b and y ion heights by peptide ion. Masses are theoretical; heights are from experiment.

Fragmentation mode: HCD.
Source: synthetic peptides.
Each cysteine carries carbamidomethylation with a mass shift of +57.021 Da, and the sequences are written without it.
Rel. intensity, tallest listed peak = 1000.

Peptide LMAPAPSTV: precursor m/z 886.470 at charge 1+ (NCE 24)
219.134 = 10 "y2"
245.132 = 14 "b2"
306.166 = 5 "y3"
316.169 = 36 "b3"
403.219 = 564 "y4"
413.222 = 33 "b4"
474.256 = 24 "y5"
484.259 = 311 "b5"
571.309 = 1000 "y6"
581.312 = 22 "b6"
642.346 = 349 "y7"
668.344 = 61 "b7"
773.386 = 13 "y8"

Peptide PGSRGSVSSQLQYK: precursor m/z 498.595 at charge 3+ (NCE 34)
147.113 = 833 "y1"
155.081 = 280 "b2"
271.638 = 208 "b6²⁺"
310.176 = 498 "y2"
321.172 = 208 "b7²⁺"
364.688 = 209 "b8²⁺"
408.204 = 52 "b9²⁺"
438.235 = 178 "y3"
472.233 = 382 "b10²⁺"
528.775 = 139 "b11²⁺"
542.268 = 299 "b6"
551.319 = 317 "y4"
641.337 = 385 "b7"
670.352 = 109 "y12²⁺"
674.336 = 57 "b13²⁺"
679.377 = 155 "y5"
698.863 = 1000 "y13²⁺"
728.369 = 165 "b8"
766.409 = 292 "y6"
815.401 = 107 "b9"
853.441 = 249 "y7"
943.459 = 143 "b10"

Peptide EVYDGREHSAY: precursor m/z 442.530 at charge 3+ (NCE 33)
182.081 = 1000 "y1"
229.118 = 82 "b2"
253.118 = 279 "y2"
340.150 = 61 "y3"
392.182 = 28 "b3"
410.191 = 501 "y7²⁺"
467.704 = 759 "y8²⁺"
477.209 = 52 "y4"
549.236 = 865 "y9²⁺"
598.770 = 23 "y10²⁺"
606.252 = 13 "y5"
819.374 = 197 "y7"
934.401 = 284 "y8"
1097.465 = 16 "y9"

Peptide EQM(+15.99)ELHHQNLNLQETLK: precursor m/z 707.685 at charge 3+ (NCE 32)
147.113 = 799 "y1"
258.108 = 454 "b2"
260.197 = 440 "y2"
361.245 = 497 "y3"
405.144 = 52 "b3"
490.287 = 363 "y4"
525.227 = 38 "b8²⁺"
534.186 = 30 "b4"
582.249 = 200 "b9²⁺"
600.833 = 52 "y10²⁺"
618.346 = 430 "y5"
638.791 = 73 "b10²⁺"
669.362 = 904 "y11²⁺"
695.812 = 184 "b11²⁺"
731.430 = 515 "y6"
737.892 = 694 "y12²⁺"
752.354 = 234 "b12²⁺"
784.329 = 70 "b6"
794.434 = 360 "y13²⁺"
816.383 = 61 "b13²⁺"
845.473 = 1000 "y7"
858.955 = 336 "y14²⁺"
880.905 = 50 "b14²⁺"
921.388 = 70 "b7"
932.473 = 513 "y15²⁺"
958.557 = 332 "y8"
1072.600 = 415 "y9"
1200.658 = 251 "y10"
1337.717 = 172 "y11"

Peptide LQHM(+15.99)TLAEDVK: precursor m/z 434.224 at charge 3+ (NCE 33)
147.113 = 692 "y1"
190.108 = 10 "b3²⁺"
242.150 = 41 "b2"
246.181 = 1000 "y2"
263.626 = 43 "b4²⁺"
281.148 = 11 "y5²⁺"
314.150 = 76 "b5²⁺"
361.208 = 242 "y3"
370.692 = 16 "b6²⁺"
379.209 = 216 "b3"
490.251 = 173 "y4"
530.261 = 75 "y9²⁺"
561.288 = 844 "y5"
627.292 = 231 "b5"
674.372 = 185 "y6"
740.376 = 40 "b6"
775.420 = 85 "y7"
811.413 = 30 "b7"
922.455 = 43 "y8"

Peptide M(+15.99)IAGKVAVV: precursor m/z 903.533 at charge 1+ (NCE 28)
261.127 = 240 "b2"
332.164 = 398 "b3"
389.185 = 83 "b4"
517.280 = 372 "b5"
572.377 = 144 "y6"
616.349 = 809 "b6"
643.414 = 126 "y7"
687.386 = 641 "b7"
786.454 = 1000 "b8"

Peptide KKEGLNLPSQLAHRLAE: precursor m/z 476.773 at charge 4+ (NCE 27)
129.102 = 19 "b2²⁺"
148.060 = 25 "y1"
219.098 = 5 "y2"
257.197 = 4 "b2"
278.676 = 11 "b5²⁺"
313.179 = 40 "y8³⁺"
332.182 = 3 "y3"
335.698 = 14 "b6²⁺"
348.693 = 9 "y6²⁺"
374.540 = 174 "y10³⁺"
386.240 = 3 "b3"
392.240 = 69 "b7²⁺"
405.235 = 9 "y7²⁺"
412.235 = 17 "y11³⁺"
440.766 = 6 "b8²⁺"
443.261 = 3 "b4"
450.249 = 3 "y12³⁺"
469.264 = 21 "y8²⁺"
484.282 = 12 "b9²⁺"
488.283 = 45 "y4"
512.780 = 68 "y9²⁺"
524.970 = 7 "b14³⁺"
548.311 = 39 "b10²⁺"
556.345 = 23 "b5"
561.307 = 1000 "y10²⁺"
562.665 = 4 "b15³⁺"
586.344 = 11 "b16³⁺"
592.664 = 23 "y16³⁺"
604.854 = 18 "b11²⁺"
617.849 = 57 "y11²⁺"
625.342 = 74 "y5"
670.388 = 60 "b6"
674.870 = 28 "y12²⁺"
696.379 = 53 "y6"
783.472 = 26 "b7"
809.463 = 19 "y7"
937.521 = 6 "y8"
1024.553 = 5 "y9"
1121.606 = 3 "y10"

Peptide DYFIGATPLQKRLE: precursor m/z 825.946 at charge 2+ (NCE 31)
148.060 = 7 "y1"
279.098 = 884 "b2"
417.246 = 91 "y3"
426.166 = 586 "b3"
442.272 = 121 "y7²⁺"
492.795 = 47 "y8²⁺"
528.314 = 35 "y9²⁺"
539.250 = 37 "b4"
545.341 = 82 "y4"
556.825 = 195 "y10²⁺"
596.271 = 51 "b5"
613.367 = 205 "y11²⁺"
667.309 = 45 "b6"
673.399 = 65 "y5"
686.901 = 164 "y12²⁺"
695.878 = 23 "b12²⁺"
752.420 = 9 "b13²⁺"
786.483 = 29 "y6"
883.536 = 724 "y7"
984.584 = 286 "y8"
1055.621 = 174 "y9"
1112.642 = 1000 "y10"
1225.726 = 247 "y11"
1372.795 = 42 "y12"